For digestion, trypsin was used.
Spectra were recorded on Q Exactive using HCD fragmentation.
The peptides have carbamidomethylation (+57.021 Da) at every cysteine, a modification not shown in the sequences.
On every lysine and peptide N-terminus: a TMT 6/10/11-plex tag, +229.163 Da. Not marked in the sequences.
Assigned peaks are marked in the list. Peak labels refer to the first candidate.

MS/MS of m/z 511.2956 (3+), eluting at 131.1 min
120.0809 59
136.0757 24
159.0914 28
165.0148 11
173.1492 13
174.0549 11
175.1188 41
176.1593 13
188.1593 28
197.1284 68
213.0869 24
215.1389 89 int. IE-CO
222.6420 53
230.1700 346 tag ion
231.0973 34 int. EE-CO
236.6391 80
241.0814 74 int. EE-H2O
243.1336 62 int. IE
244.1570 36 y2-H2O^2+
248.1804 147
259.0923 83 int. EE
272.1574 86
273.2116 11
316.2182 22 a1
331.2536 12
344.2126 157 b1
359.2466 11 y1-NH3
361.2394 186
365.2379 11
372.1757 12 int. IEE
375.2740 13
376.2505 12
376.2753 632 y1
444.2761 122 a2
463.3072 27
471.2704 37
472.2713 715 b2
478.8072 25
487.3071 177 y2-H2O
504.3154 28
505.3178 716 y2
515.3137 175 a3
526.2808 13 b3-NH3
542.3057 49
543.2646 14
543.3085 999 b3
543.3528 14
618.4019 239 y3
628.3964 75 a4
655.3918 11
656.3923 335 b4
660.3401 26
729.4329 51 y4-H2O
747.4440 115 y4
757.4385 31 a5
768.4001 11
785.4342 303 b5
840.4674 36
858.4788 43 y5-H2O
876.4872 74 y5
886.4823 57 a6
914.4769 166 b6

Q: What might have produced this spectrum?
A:
1. NQAIEELEK [99%]

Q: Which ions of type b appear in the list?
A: b1, b2, b3, b4, b5 and b6.

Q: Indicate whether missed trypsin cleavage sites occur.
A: No.

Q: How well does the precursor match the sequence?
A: Since the calculated m/z is 511.2959, the error works out to -0.6 ppm.